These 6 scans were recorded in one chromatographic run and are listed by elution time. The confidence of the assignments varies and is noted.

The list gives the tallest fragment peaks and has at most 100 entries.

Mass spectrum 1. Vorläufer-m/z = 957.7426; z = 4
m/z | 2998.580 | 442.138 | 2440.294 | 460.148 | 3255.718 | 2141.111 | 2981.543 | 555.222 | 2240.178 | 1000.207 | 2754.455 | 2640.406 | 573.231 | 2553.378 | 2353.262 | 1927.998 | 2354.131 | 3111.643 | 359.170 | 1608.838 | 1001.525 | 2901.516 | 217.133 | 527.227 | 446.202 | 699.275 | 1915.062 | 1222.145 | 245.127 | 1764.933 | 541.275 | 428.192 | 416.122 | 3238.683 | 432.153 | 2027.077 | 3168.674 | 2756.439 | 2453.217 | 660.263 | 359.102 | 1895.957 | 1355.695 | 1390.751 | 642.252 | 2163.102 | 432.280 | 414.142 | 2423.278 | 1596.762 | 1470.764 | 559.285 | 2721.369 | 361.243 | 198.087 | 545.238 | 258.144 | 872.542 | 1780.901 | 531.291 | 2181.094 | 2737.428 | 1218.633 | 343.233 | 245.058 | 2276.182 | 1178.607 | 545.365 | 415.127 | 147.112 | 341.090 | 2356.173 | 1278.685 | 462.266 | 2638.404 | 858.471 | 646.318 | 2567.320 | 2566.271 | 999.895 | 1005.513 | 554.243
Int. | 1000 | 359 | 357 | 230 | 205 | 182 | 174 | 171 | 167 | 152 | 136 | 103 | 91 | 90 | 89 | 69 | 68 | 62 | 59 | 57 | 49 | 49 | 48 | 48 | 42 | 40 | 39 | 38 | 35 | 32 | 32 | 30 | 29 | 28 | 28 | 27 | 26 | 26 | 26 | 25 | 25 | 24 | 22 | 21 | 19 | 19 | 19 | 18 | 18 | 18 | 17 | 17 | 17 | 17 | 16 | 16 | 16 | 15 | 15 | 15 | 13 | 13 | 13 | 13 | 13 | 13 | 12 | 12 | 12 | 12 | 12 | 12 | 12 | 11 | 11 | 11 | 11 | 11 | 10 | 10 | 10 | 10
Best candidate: C(pyrocam)TNTISGIPFNSISLVNVYRPGVHC(cam)ADVEVIATLK [75%]
Measured neutral mass: 3826.941 Da
Matched peaks:
147.112 y1
361.243 y3
432.280 y4
545.365 y5
872.542 y8
1218.633 y11
1355.695 y12
1608.838 y15
1764.933 y16
1927.998 y17
2027.077 y18
2141.111 y19
2240.178 y20
2353.262 y21
2440.294 y22
2553.378 y23
2640.406 y24
2754.455 y25
2901.516 y26
2998.580 y27
3111.643 y28
3168.674 y29
3255.718 y30
245.058 b2
359.102 b3
460.148 b4
573.231 b5
660.263 b6
343.233 y3-H2O
2423.278 y22-NH3
2737.428 y25-NH3
2981.543 y27-NH3
3238.683 y30-NH3
341.090 b3-H2O
442.138 b4-H2O
555.222 b5-H2O
642.252 b6-H2O
699.275 b7-H2O
2356.173 b22-H2O
432.153 a4
545.238 a5
217.133 internal-PF-CO
245.127 internal-PF
258.144 internal-ISG
359.170 internal-PFN
446.202 internal-PFNS
559.285 internal-PFNSI
646.318 internal-PFNSIS

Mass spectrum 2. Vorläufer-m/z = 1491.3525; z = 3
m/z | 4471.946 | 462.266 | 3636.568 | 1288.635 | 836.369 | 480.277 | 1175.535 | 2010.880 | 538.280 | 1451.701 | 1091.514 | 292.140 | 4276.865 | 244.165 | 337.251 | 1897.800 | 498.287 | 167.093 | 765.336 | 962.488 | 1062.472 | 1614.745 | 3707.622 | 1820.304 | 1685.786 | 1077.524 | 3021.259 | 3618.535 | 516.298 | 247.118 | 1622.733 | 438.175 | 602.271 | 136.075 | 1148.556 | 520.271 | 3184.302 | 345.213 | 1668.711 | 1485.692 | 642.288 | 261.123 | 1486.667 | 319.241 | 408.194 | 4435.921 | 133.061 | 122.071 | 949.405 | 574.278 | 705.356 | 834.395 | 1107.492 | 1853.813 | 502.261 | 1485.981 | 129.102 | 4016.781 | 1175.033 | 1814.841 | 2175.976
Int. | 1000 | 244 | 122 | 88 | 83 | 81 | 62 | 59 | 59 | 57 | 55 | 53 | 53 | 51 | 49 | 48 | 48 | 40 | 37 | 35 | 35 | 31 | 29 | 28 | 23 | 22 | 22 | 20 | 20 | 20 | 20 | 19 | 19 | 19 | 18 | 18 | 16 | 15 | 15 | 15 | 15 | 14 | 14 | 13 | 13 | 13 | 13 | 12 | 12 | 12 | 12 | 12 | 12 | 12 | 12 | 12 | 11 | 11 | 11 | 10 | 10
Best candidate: H(cam)PYFYAPELLYYAEQYNEILTQC(cam)C(cam)AEADKESC(cam)LTPK [25%]; alternatively (cam)-HPYFYAPELLYYAEQYNEILTQC(cam)C(cam)AEADKESC(cam)LTPK [15%]
Measured neutral mass: 4471.036 Da
Matched peaks, assuming the first:
244.165 y2
345.213 y3
705.356 y6
834.395 y7
962.488 y8
1077.524 y9
1148.556 y10
1668.711 y14
1897.800 y16
949.405 y16^2
2010.880 y17
3707.622 y31
292.140 b2
602.271 b4
765.336 b5
836.369 b6
1062.472 b8
1175.535 b9
1288.635 b10
1451.701 b11
1614.745 b12
1685.786 b13
1814.841 b14
1175.033 b18^2
129.102 y1-H2O
167.093 a1
574.278 a4
1485.692 precursor-NH3^3
408.194 internal-PYF
642.288 internal-PYFYA
136.075 imm. Y

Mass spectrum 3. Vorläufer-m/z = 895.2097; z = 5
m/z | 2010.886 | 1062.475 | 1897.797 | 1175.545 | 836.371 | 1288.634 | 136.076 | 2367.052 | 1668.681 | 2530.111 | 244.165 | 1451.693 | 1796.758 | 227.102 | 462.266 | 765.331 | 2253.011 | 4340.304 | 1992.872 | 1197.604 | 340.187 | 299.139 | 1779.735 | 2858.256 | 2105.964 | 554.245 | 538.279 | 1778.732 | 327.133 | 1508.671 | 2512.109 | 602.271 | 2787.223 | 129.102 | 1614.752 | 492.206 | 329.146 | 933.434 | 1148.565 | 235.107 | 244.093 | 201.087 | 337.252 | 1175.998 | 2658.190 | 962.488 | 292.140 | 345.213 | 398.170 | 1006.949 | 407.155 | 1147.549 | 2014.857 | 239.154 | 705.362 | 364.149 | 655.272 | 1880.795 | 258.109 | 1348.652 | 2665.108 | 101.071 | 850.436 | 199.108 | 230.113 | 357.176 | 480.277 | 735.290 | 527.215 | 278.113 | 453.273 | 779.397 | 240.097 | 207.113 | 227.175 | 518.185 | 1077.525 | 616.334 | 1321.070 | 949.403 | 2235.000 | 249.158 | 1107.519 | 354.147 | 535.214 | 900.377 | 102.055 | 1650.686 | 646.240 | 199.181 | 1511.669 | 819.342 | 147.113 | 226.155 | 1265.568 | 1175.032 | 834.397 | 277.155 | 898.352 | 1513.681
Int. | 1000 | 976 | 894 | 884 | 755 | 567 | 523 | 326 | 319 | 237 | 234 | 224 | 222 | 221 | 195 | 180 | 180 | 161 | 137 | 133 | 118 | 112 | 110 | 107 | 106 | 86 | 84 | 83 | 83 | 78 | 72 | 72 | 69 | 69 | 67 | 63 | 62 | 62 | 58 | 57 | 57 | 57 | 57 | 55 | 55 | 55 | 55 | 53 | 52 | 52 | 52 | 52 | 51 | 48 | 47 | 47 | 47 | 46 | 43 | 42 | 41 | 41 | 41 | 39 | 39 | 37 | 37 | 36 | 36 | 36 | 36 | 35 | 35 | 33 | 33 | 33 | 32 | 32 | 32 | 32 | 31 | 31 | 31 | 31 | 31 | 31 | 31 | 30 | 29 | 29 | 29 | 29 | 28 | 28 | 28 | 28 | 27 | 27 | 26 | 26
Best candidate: H(cam)PYFYAPELLYYAEQYNEILTQC(cam)C(cam)AEADKESC(cam)LTPK [65%]; alternatively (cam)-HPYFYAPELLYYAEQYNEILTQC(cam)C(cam)AEADKESC(cam)LTPK [5%]
Measured neutral mass: 4471.012 Da
Matched peaks, assuming the first:
147.113 y1
244.165 y2
345.213 y3
705.362 y6
834.397 y7
962.488 y8
1077.525 y9
1148.565 y10
1348.652 y12
1508.671 y13
1668.681 y14
1796.758 y15
1897.797 y16
949.403 y16^2
2010.886 y17
2253.011 y19
2367.052 y20
2530.111 y21
1265.568 y21^2
2658.190 y22
2787.223 y23
2858.256 y24
292.140 b2
602.271 b4
765.331 b5
836.371 b6
933.434 b7
1062.475 b8
1175.545 b9
1288.634 b10
1451.693 b11
1614.752 b12
2105.964 b16
1175.032 b18^2
129.102 y1-H2O
226.155 y2-H2O
1650.686 y14-H2O
1778.732 y15-H2O
1779.735 y15-NH3
1880.795 y16-NH3
1992.872 y17-H2O
2235.000 y19-H2O
2512.109 y21-H2O
1321.070 y22-NH3^2
1147.549 a9
199.108 internal-TP
199.181 internal-LL-CO
201.087 internal-AE
207.113 internal-YA-CO
227.102 internal-PE
227.175 internal-LL
230.113 internal-TQ
235.107 internal-YA
240.097 internal-EQ-H2O
244.093 internal-NE
249.158 internal-LY-CO
258.109 internal-EQ
277.155 internal-LY
278.113 internal-YN
299.139 internal-YY-CO
327.133 internal-YY
329.146 internal-AEQ
340.187 internal-PEL
357.176 internal-NEI
364.149 internal-YAE
398.170 internal-YYA
407.155 internal-YNE
453.273 internal-PELL
492.206 internal-YAEQ
527.215 internal-YYAE
535.214 internal-EQYN
616.334 internal-PELLY
779.397 internal-PELLYY
101.071 imm. Q
102.055 imm. E
136.076 imm. Y

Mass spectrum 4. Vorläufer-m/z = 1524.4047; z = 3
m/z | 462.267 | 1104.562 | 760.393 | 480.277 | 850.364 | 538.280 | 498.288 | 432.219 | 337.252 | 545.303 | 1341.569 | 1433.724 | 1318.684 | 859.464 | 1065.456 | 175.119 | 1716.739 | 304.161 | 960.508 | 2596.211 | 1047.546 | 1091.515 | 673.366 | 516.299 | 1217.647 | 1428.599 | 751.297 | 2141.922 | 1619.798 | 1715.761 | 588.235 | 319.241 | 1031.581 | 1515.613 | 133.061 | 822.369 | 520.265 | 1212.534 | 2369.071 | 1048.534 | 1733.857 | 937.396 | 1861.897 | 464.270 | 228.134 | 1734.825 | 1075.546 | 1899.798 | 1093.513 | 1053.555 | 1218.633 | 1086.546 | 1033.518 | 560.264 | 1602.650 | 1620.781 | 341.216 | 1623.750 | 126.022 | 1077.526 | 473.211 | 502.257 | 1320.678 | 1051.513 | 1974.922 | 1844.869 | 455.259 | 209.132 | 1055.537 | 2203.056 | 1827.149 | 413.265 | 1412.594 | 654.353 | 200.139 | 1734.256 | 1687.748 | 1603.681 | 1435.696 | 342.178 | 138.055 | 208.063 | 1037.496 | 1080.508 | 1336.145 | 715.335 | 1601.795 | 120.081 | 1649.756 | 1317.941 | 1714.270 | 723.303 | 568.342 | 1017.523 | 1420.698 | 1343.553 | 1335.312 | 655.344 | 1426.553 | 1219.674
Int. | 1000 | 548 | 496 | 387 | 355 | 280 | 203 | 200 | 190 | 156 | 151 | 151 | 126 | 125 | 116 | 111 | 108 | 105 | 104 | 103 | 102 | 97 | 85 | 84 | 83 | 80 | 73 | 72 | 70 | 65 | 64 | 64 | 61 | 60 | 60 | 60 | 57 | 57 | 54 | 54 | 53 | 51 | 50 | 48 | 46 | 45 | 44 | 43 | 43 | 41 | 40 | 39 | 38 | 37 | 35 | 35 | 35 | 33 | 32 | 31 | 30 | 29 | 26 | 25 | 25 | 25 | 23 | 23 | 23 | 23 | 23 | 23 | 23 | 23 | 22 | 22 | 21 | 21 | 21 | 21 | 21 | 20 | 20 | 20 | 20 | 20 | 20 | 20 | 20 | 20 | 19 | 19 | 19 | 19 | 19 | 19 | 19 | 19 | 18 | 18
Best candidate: (cam)-DSGRDYVSQFESSSLGQQLNLNLLENWDTLGSTVSQLQER [40%]; alternatively D(cam)SGRDYVSQFESSSLGQQLNLNLLENWDTLGSTVSQLQER [20%]
Measured neutral mass: 4570.192 Da
Matched peaks, assuming the first:
175.119 y1
304.161 y2
432.219 y3
545.303 y4
673.366 y5
760.393 y6
859.464 y7
960.508 y8
1047.546 y9
1104.562 y10
1217.647 y11
1318.684 y12
1433.724 y13
1619.798 y14
1733.857 y15
2203.056 y19
473.211 b4
588.235 b5
751.297 b6
850.364 b7
937.396 b8
1065.456 b9
1212.534 b10
1341.569 b11
1428.599 b12
1515.613 b13
1602.650 b14
1715.761 b15
2369.071 b21
2596.211 b23
655.344 y5-H2O
1086.546 y10-H2O
1601.795 y14-H2O
1844.869 y16-H2O
723.303 a6
822.369 a7
1687.748 a15
200.139 internal-LN-CO
228.134 internal-LN
341.216 internal-LNL
342.178 internal-NLN
455.259 internal-LNLN
120.081 imm. F

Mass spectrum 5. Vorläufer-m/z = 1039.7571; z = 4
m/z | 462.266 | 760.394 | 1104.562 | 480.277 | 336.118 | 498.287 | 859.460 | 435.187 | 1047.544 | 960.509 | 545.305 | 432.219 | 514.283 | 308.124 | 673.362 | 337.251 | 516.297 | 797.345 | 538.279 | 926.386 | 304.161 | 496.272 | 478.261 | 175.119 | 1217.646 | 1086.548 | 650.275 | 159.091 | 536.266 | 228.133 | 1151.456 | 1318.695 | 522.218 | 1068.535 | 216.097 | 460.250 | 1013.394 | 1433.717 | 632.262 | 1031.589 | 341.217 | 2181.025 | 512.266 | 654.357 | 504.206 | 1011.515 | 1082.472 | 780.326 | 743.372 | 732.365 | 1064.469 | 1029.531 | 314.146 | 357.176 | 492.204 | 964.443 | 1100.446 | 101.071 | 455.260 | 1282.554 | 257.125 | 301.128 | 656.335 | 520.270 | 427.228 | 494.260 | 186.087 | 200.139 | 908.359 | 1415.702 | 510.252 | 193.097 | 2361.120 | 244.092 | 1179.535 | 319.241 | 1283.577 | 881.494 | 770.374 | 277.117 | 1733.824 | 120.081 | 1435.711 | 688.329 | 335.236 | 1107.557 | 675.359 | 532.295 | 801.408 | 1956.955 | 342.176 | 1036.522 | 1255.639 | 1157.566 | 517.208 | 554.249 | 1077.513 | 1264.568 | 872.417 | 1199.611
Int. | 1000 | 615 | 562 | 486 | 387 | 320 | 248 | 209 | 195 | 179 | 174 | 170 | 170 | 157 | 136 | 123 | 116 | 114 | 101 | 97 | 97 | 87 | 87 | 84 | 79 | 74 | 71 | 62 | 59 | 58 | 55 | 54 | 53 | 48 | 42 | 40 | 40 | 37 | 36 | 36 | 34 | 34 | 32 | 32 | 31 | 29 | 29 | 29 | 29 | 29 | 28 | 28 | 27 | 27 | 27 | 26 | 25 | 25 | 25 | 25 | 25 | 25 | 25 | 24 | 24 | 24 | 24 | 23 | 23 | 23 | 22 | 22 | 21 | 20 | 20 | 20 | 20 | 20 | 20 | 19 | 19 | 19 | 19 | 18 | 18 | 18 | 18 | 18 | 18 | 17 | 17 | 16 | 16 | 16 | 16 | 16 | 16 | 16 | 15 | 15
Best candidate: (cam)-DYVSQFESSSLGQQLNLNLLENWDTLGSTVSQLQER [70%]
Measured neutral mass: 4154.999 Da
Matched peaks:
175.119 y1
304.161 y2
432.219 y3
545.305 y4
673.362 y5
760.394 y6
859.460 y7
960.509 y8
1047.544 y9
1104.562 y10
1217.646 y11
1318.695 y12
1433.717 y13
336.118 b2
435.187 b3
522.218 b4
650.275 b5
797.345 b6
926.386 b7
1100.446 b9
2181.025 b19
656.335 y5-NH3
743.372 y6-NH3
1029.531 y9-H2O
1086.548 y10-H2O
1415.702 y13-H2O
1036.522 y18-NH3^2
504.206 b4-H2O
632.262 b5-H2O
1282.554 b11-H2O
308.124 a2
186.087 internal-GQ
200.139 internal-LN-CO
216.097 internal-SQ
228.133 internal-LN
244.092 internal-EN
257.125 internal-QQ
277.117 internal-FE
301.128 internal-NW
314.146 internal-GQQ
341.217 internal-LNL
342.176 internal-NLN
357.176 internal-LEN
427.228 internal-LGQQ
455.260 internal-LNLN
492.204 internal-SQFE
101.071 imm. Q
120.081 imm. F
159.091 imm. W

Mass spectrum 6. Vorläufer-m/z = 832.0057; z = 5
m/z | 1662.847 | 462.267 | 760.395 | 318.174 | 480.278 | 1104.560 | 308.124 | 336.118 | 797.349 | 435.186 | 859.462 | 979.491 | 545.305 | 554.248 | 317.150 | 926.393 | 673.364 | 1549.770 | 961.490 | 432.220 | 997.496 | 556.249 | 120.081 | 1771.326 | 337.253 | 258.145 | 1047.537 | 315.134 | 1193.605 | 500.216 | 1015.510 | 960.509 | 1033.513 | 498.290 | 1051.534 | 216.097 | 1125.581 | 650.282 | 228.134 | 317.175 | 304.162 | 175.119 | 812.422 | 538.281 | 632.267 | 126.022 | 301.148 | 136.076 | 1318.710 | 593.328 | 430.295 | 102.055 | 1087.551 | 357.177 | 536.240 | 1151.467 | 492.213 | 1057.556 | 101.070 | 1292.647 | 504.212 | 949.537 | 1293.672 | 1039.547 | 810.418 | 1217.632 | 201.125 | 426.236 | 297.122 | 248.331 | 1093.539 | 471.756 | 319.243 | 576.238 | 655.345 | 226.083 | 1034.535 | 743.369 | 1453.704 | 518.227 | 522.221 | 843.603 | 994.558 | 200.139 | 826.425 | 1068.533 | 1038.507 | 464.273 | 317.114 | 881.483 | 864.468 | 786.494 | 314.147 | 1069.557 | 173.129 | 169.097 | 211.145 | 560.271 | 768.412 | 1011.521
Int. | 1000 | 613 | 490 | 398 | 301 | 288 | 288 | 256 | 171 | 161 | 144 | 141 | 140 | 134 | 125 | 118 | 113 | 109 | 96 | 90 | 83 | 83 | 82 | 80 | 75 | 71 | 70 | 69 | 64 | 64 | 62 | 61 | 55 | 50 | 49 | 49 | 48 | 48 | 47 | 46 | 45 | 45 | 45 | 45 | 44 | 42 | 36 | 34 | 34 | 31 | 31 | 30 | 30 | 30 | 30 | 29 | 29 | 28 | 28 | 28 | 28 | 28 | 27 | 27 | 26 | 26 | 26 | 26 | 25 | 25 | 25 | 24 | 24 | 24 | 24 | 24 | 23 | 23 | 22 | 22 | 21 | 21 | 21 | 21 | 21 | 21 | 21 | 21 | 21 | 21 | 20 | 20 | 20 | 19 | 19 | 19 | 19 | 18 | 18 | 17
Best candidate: (cam)-DYVSQFESSSLGQQLNLNLLENWDTLGSTVSQLQER [75%]
Measured neutral mass: 4154.992 Da
Matched peaks:
175.119 y1
304.162 y2
432.220 y3
545.305 y4
673.364 y5
760.395 y6
859.462 y7
960.509 y8
1047.537 y9
1104.560 y10
1217.632 y11
1318.710 y12
810.418 y14^2
336.118 b2
435.186 b3
522.221 b4
650.282 b5
797.349 b6
926.393 b7
655.345 y5-H2O
743.369 y6-NH3
471.756 y8-H2O^2
1087.551 y10-NH3
979.491 y17-H2O^2
1093.539 y19-NH3^2
504.212 b4-H2O
632.267 b5-H2O
308.124 a2
258.145 internal-SLG
314.147 internal-GQQ
357.177 internal-LEN
492.213 internal-SQFE
101.070 imm. Q
102.055 imm. E
120.081 imm. F
136.076 imm. Y

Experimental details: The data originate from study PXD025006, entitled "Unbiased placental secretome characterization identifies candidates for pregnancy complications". This one is from Mus musculus. The study characterises the proteins secreted by mouse placental endocrine (junctional zone) trophoblasts to build a placental secretome map and find candidate biomarkers of pregnancy complications. Conditioned media and cells of primary trophoblast cultures, FACS-sorted endocrine trophoblasts, and plasma from pregnant and non-pregnant mice were analysed by LC-MS/MS. Proteins were subjected to digestion with trypsin. Instrument for these spectra: Q Exactive.